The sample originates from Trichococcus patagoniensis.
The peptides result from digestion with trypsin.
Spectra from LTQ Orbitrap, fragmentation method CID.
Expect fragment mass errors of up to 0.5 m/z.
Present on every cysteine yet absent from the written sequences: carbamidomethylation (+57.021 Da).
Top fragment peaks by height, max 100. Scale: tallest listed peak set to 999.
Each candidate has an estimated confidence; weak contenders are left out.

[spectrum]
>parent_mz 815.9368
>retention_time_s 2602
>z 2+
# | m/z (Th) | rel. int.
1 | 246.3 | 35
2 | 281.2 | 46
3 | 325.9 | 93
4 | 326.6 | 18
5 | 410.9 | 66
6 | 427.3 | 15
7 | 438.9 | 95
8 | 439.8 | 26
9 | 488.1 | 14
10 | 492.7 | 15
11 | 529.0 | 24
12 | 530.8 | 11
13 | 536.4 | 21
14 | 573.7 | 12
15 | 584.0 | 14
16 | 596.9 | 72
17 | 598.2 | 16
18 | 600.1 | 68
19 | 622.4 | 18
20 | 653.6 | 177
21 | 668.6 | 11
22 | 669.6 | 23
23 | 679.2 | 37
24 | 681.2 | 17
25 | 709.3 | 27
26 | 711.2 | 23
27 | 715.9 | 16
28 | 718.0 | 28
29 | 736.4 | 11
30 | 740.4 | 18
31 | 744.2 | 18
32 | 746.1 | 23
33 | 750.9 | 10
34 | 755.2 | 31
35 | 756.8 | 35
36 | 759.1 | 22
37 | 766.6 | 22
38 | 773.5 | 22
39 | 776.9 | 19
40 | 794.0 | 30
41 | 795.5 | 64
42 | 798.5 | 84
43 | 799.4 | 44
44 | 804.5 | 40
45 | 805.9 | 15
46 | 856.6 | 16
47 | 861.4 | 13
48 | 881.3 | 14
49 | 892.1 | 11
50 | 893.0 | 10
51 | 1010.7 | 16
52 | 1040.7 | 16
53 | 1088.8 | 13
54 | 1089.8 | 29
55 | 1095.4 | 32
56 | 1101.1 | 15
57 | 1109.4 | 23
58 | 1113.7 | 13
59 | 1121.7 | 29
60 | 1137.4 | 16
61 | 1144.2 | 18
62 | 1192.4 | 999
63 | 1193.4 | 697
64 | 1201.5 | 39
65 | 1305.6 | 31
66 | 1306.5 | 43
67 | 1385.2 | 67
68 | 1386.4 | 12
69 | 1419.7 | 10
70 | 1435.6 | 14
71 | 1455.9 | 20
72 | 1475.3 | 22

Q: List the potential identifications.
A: VLLIPTDEEMMIAR
Probability correct: 99%
Also possible: -

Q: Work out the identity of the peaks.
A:
| m/z | ion |
|---|---|
| 246.3 | y2 |
| 325.9 | b3 |
| 438.9 | b4 |
| 439.8 | b4 isotope |
| 536.4 | b5 |
| 596.9 | y10++ |
| 653.6 | y11++ |
| 1095.4 | y9 |
| 1192.4 | y10 |
| 1193.4 | y10 isotope |
| 1305.6 | y11 |

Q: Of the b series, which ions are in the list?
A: b3, b4 and b5.

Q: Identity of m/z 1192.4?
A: At m/z 1192.4 the ion is y10, which denotes the last 10 residues (PTDEEMMIAR), charge 1+.